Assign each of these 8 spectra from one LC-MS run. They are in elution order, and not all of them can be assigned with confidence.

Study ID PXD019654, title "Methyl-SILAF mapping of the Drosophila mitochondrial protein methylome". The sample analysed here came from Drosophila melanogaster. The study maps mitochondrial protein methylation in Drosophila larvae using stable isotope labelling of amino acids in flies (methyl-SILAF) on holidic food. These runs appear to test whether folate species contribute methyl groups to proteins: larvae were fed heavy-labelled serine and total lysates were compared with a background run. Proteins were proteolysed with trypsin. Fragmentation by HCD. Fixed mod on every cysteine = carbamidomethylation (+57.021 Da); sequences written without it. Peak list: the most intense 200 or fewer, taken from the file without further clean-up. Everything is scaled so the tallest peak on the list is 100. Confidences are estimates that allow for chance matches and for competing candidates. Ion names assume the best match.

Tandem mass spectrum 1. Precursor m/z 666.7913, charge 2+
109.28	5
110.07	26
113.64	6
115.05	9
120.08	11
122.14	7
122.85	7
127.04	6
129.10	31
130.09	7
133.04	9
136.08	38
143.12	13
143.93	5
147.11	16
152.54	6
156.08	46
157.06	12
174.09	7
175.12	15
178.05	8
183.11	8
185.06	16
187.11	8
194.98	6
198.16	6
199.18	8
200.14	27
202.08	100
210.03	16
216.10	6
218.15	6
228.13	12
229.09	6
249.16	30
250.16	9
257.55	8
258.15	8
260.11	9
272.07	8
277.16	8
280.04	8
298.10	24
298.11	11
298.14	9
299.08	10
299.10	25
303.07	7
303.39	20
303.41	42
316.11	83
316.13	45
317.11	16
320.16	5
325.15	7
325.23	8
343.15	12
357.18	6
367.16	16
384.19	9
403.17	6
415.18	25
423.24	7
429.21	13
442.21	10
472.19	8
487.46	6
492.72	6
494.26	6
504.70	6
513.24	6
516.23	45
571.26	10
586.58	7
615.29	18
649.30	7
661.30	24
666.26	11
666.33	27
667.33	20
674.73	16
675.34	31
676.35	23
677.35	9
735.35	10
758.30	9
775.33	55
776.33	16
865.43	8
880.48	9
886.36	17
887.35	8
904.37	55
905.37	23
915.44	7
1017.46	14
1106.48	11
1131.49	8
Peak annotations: y1 156.08, y2 316.11, y3 415.18, y4 516.23, y5 615.29, y6 775.33, y7 904.37, y9 1131.49, b2 202.08, b3 316.13, b4 429.21, y2-H2O 298.10, y7-H2O 886.36, b2-NH3 185.06, b3-H2O 298.11, b3-NH3 299.10, a2 174.09, int NL-CO 200.14, int NL 228.13, int NN 229.09, int CV 260.11, int NLE 357.18, int LEC 403.17, H immonium 110.07, C(cam) immonium 133.04, y2 iso1 317.11, y6 iso1 776.33, y7-H2O iso1 887.35, y7 iso1 905.37
Interpretation: SNNLECVTVCH
Confidence: secure, 99%
PTMs: only the fixed ones
Calculated monoisotopic mass: 1331.5598 Da
Mass error: +6.2 ppm
Cleavages seen: 9 of 10
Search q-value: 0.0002

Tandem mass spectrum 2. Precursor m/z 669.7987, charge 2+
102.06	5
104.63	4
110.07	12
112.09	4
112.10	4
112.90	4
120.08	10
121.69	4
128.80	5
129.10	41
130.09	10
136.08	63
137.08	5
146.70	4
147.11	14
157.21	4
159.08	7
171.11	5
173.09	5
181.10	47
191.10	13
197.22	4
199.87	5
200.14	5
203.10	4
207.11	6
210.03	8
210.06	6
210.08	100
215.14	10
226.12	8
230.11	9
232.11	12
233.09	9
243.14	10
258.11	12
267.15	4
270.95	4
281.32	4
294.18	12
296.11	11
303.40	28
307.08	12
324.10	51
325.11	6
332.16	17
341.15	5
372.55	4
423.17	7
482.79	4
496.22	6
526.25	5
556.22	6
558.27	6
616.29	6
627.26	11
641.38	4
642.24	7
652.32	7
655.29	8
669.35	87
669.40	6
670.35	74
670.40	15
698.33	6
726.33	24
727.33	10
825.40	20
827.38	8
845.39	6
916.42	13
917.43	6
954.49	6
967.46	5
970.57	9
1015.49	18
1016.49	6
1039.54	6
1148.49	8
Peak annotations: y2 191.10, y5 558.27, y8 845.39, y9 916.42, y10 1015.49, b2 324.10, b3 423.17, b10 1148.49, y2-H2O 173.09, y7-H2O 698.33, y8-H2O 827.38, a2 296.11, int AEG 258.11, E immonium 102.06, H immonium 110.07, Y immonium 136.08, Y immonium iso1 137.08, b2 iso1 325.11, y9 iso1 917.43, y10 iso1 1016.49
Interpretation: YCVAEGTHMVTA
Confidence: probable, 90%
PTMs: only the fixed ones
Calculated monoisotopic mass: 1337.5744 Da
Mass error: +6.3 ppm
Cleavages seen: 5 of 11
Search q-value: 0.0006

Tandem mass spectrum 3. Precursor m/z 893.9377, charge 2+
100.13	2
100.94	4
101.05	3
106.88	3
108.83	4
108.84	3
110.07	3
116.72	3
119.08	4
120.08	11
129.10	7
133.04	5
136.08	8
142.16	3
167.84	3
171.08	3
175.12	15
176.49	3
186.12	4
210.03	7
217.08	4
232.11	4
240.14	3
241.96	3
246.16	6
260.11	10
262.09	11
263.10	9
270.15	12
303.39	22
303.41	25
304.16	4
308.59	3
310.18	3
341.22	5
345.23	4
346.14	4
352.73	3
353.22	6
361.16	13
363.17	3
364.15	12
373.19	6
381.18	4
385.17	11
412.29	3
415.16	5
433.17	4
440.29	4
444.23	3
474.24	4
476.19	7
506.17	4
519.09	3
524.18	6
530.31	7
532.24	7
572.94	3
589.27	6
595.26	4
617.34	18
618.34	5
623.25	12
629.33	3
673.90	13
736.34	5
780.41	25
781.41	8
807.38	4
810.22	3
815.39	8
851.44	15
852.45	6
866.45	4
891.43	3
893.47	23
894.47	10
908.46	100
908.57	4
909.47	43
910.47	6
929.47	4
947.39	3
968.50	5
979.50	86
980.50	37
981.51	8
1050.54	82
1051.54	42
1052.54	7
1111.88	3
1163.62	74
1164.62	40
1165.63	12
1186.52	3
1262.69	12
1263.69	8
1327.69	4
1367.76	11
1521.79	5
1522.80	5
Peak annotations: y1 175.12, y2 246.16, y3 345.23, y5 530.31, y6 617.34, y7 780.41, y8 851.44, y9 908.46, y10 979.50, y11 1050.54, y12 1163.62, y13 1262.69, b2 263.10, b3 364.15, b4 524.18, b5 623.25, b6 736.34, b7 807.38, y9-NH3 891.43, b3-H2O 346.14, b4-H2O 506.17, a5 595.26, int DT 217.08, int CV-CO 232.11, int CV 260.11, int TC 262.09, int TCV 361.16, int AGAY 363.17, int CVL 373.19, int CVLA 444.23, int TCVL 474.24, int DTCV 476.19, F immonium 120.08, C(cam) immonium 133.04, Y immonium 136.08, y6 iso1 618.34, y7 iso1 781.41, y8 iso1 852.45, y9 iso1 909.47, y9 iso2 910.47, y10 iso1 980.50, y10 iso2 981.51, y11 iso1 1051.54, y11 iso2 1052.54, y12 iso1 1164.62, y12 iso2 1165.63, y13 iso1 1263.69
Interpretation: FDTCVLAAGAYSGQVAR at M+1
Confidence: secure, 99%
PTMs: only the fixed ones
Calculated monoisotopic mass: 1784.8516 Da
Cleavages seen: 14 of 16
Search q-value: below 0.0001

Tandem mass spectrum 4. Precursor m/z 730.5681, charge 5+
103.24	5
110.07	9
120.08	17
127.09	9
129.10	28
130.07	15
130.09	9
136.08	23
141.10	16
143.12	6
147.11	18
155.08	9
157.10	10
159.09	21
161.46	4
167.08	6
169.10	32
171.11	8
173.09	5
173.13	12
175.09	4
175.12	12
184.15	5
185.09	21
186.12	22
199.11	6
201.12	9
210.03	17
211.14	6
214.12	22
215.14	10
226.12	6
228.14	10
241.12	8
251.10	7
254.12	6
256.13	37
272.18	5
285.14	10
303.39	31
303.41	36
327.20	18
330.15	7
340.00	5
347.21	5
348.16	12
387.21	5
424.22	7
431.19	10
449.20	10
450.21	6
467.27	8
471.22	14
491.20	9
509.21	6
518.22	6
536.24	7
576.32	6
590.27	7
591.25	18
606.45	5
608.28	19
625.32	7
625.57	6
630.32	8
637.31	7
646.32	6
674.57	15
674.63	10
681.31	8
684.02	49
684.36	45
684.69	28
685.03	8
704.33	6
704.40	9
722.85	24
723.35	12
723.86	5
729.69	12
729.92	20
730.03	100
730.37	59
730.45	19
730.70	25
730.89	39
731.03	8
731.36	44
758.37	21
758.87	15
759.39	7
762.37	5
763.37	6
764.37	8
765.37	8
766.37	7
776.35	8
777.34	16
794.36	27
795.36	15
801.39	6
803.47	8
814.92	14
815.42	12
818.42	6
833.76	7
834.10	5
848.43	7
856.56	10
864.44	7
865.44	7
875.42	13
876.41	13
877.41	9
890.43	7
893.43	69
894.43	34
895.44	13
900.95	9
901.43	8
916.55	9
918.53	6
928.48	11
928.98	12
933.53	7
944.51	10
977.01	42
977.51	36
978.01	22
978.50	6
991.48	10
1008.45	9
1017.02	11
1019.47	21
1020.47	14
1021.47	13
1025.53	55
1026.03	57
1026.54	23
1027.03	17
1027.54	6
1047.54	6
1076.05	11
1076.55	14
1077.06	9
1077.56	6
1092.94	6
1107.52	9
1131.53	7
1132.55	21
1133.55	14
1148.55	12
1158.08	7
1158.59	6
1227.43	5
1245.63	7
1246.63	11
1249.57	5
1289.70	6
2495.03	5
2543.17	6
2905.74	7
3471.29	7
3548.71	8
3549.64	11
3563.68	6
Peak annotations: y1 175.12, y8 933.53, y8 2+ 467.27, y13 2+ 722.85, y14 2+ 758.37, y15 2+ 814.92, y16 2+ 864.44, y18 2+ 928.48, y19 2+ 977.01, y20 2+ 1025.53, y20 3+ 684.02, y21 2+ 1076.05, b4 509.21, b5 608.28, b6 794.36, b7 893.43, b10 1148.55, y20-NH3 2+ 1017.02, b4-H2O 491.20, b5-H2O 590.27, b5-NH3 591.25, b6-H2O 776.35, b6-NH3 777.34, b7-H2O 875.42, b7-NH3 876.41, b10-NH3 1131.53, int PGA 226.12, int GAV 228.14, int PAS 256.13, int PSY-H2O 330.15, int PSY 348.16, int PSYT 449.20, H immonium 110.07, Y immonium 136.08, W immonium 159.09, int PSYT iso1 450.21, y20 3+ iso1 684.36, y20 3+ iso2 684.69, y20 3+ iso3 685.03, y13 2+ iso1 723.35, y13 2+ iso2 723.86, y14 2+ iso1 758.87, b6 iso1 795.36, y15 2+ iso1 815.42, b7-NH3 iso1 877.41, b7 iso1 894.43, b7 iso2 895.44, y18 2+ iso1 928.98, y19 2+ iso1 977.51, y19 2+ iso2 978.01, y19 2+ iso3 978.50, y20 2+ iso1 1026.03, y20 2+ iso2 1026.54, y21 2+ iso1 1076.55, y21 2+ iso2 1077.06, y21 2+ iso3 1077.56
Interpretation: QQHDVWVPASPSYTPPGAVIAGHDSDRTPIYAGR at M+3
Confidence: probable, 90%
PTMs: none
Calculated monoisotopic mass: 3644.7760 Da
Cleavages seen: 15 of 33
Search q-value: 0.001

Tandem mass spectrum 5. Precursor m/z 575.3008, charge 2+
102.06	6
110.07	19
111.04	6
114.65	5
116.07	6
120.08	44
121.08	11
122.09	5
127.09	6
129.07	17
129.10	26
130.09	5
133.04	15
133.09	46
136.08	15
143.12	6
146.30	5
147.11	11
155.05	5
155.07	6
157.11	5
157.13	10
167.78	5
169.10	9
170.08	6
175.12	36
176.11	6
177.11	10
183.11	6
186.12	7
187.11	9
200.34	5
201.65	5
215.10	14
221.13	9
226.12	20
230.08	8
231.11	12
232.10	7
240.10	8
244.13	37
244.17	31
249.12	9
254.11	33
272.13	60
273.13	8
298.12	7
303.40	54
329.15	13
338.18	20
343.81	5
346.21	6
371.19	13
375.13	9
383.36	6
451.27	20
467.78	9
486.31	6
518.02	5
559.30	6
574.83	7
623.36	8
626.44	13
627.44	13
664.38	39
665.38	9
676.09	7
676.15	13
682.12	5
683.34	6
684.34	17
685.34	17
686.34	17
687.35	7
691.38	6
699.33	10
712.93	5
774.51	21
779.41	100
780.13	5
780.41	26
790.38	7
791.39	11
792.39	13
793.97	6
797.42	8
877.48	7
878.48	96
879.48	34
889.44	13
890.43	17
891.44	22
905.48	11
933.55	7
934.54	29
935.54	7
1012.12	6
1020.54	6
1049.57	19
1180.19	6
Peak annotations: y1 175.12, y2 338.18, y3 451.27, y5 664.38, y6 779.41, y7 878.48, b3 272.13, b4 371.19, b7 699.33, y1-H2O 157.11, b2-H2O 155.05, b3-H2O 254.11, a3 244.13, int VDN 329.15, Y immonium 136.08, b3 iso1 273.13, y5 iso1 665.38, y6 iso1 780.41, y7 iso1 879.48
Interpretation: [Formyl]-GSVVDNVLYR
Confidence: favoured, 80%
Other possibilities: GS[Formyl]VVDNVLYR [outside chance, 5%]

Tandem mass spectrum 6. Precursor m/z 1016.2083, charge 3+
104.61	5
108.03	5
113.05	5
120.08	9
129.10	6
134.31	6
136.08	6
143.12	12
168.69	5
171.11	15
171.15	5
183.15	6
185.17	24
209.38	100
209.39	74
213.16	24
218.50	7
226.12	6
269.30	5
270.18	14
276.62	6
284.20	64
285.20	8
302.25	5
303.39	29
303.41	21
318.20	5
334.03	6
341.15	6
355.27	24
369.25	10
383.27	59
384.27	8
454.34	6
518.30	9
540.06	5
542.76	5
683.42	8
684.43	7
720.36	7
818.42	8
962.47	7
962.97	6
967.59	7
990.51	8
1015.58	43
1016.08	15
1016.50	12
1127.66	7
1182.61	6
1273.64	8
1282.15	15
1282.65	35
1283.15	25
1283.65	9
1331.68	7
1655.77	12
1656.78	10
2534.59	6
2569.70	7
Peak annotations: y5 518.30, y7 818.42, y10 1182.61, y16 2+ 962.47, y22 2+ 1282.15, y23 2+ 1331.68, b2 213.16, b3 284.20, b4 383.27, y1-H2O 129.10, y22-NH3 2+ 1273.64, a2 185.17, a4 355.27, int AVV 270.18, int PQD 341.15, F immonium 120.08, Y immonium 136.08, b3 iso1 285.20, b4 iso1 384.27, y16 2+ iso1 962.97, y22 2+ iso1 1282.65, y22 2+ iso2 1283.15, y22 2+ iso3 1283.65
Interpretation: VIAVVPQDSVLFHNTIEHNIHYGNLSK at M+2
Confidence: probable, 90%
PTMs: none
Calculated monoisotopic mass: 3043.5880 Da
Cleavages seen: 8 of 26
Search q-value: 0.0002

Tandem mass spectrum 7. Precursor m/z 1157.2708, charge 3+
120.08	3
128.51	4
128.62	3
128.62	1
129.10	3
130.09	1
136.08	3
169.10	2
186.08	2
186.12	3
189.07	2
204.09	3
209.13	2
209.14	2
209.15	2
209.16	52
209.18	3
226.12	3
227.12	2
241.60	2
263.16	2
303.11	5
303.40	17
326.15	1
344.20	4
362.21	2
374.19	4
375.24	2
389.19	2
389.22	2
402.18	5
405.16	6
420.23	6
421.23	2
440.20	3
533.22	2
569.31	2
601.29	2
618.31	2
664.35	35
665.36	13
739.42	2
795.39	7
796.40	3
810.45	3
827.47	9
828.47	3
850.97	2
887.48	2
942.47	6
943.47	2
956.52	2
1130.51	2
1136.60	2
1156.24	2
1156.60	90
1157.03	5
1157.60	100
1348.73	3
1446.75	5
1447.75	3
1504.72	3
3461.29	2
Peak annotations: y4 389.22, y8 827.47, y18 2+ 956.52, y26 2+ 1348.73, b2 189.07, b3 303.11, b4 402.18, b5 533.22, y1-H2O 129.10, y1-NH3 130.09, y2-H2O 186.12, a4 374.19, F immonium 120.08, y8 iso1 828.47
Interpretation: GMNVMLQSEN[Deamidated]GILGLGPFPTKDKVDPDLINAGK
Confidence: probable, 85%
PTMs: deamidation on N10
Calculated monoisotopic mass: 3468.7633 Da
Mass error: +7.9 ppm
Cleavages seen: 8 of 32

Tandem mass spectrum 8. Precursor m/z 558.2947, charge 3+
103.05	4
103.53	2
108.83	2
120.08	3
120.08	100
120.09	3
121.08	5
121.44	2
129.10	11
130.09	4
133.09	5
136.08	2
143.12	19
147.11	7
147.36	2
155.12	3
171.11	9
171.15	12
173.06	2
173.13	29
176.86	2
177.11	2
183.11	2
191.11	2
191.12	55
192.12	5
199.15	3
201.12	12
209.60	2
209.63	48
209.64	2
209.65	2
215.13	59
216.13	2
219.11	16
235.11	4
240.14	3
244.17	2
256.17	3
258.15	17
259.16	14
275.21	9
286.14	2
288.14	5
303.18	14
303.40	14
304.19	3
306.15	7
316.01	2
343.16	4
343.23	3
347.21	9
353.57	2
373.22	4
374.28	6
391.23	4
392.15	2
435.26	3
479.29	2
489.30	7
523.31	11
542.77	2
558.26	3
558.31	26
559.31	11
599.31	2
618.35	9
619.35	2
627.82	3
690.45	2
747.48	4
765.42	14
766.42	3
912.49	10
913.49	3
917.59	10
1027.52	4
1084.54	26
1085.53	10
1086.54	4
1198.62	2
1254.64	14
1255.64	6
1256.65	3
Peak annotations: y1 147.11, y2 275.21, y3 374.28, y4 489.30, y5 618.35, y6 765.42, y7 912.49, y8 1027.52, y9 1084.54, y9 2+ 542.77, y10 2+ 599.31, y11 1254.64, y11 2+ 627.82, b2 219.11, b3 306.15, y1-H2O 129.10, y1-NH3 130.09, b3-H2O 288.14, a2 191.12, int LG-CO 143.12, int LG 171.11, int GD 173.06, int SL-CO 173.13, int SL-H2O 183.11, int SL 201.12, int FS 235.11, int SLG-H2O 240.14, int SLG 258.15, int LGD 286.14, int GLGD 343.16, int FED 392.15, F immonium 120.08, F immonium iso1 121.08, a2 iso1 192.12, y6 iso1 766.42, y7 iso1 913.49, y9 iso1 1085.53, y9 iso2 1086.54, y11 iso1 1255.64, y11 iso2 1256.65
Interpretation: AFSLGLGDFFEDVKK
Confidence: secure, 99%
PTMs: none
Calculated monoisotopic mass: 1671.8508 Da
Mass error: +6.8 ppm
Cleavages seen: 13 of 14
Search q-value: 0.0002